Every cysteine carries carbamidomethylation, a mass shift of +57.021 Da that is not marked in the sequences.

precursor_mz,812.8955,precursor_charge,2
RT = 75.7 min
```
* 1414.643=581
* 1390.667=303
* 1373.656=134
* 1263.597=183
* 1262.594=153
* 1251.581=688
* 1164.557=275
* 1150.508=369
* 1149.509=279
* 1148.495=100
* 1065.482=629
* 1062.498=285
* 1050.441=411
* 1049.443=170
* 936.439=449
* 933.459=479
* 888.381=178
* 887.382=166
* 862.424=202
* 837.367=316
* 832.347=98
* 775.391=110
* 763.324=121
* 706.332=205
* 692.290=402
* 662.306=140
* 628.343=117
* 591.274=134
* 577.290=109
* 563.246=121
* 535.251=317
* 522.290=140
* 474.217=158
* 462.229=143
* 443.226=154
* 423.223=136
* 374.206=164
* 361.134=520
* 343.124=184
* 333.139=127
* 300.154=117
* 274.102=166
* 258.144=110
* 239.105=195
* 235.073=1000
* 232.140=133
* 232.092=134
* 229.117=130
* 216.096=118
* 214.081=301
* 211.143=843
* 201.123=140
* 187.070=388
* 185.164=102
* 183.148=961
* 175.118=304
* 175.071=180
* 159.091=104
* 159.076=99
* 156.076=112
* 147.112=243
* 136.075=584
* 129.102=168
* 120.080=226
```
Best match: PLYSVEVMETETAR
Reliability: firm, 99%
Runners-up: none close
Modifications: none; Chemical formula: C70H113N17O25S; Theoretical neutral mass: 1623.7814 Da; Error: -3.1 ppm; Matched intensity: 37%; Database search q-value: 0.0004; Source protein: Titin (Ttn, A2ASS6); Position in protein: 13901-13914; Protein's organism: Mus musculus
Fragment assignments: 175.118: y1; 577.290: y5; 706.332: y6; 837.367: y7; 936.439: y8; 1065.482: y9; 1164.557: y10; 1251.581: y11; 1414.643: y12; 211.143: b2; 374.206: b3; 443.226: b4-H2O; 183.148: a2; 136.075: Imm-Y

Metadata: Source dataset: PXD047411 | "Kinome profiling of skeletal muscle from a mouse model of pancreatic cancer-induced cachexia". The material is from Mus musculus. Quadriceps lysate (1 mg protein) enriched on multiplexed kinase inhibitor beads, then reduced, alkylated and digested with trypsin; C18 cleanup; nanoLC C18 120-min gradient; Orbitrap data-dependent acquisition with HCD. Digestion protease: trypsin. The peptide ions were fragmented by HCD; the mass spectrometer was Q Exactive HF.